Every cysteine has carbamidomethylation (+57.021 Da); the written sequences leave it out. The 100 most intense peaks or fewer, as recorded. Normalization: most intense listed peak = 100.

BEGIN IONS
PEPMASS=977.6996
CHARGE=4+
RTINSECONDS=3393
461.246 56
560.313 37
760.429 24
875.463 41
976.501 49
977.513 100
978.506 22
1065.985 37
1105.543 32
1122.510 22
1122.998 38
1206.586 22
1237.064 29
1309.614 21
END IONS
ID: TGGIGDSRPPSFHPHAGGGSQENLDNDTETDSLVSAQR as its M+1 isotope
Reliability: uncertain, 45%
Runners-up: TGGIGDSRPPSFHPHAGGGSQ(+0.98)ENLDNDTETDSLVSAQR [outside chance, 5%]; TGGIGDSRPPSFHPHAGGGSQEN(+0.98)LDNDTETDSLVSAQR [outside chance, 5%]
Annotated peaks for the leading candidate:
461.246	y4
875.463	y8
560.313	y5
1105.543	y10
760.429	y7
1122.510	b23++
1206.586	y11
1309.614	b13

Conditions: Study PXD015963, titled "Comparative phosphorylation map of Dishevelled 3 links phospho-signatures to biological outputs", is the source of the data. The biological source of the sample is Homo sapiens. Experimental condition: strain: HEK293T; material: cells, anti-FLAG immunoprecipitate (DVL3 gel band); genotype: FLAG-DVL3 overexpression; treatment: control (empty vector pcDNA3); extract: TiO2 phosphopeptide enrichment. The peptides result from digestion with trypsin. Which instrument and fragmentation? LTQ Orbitrap Elite and HCD.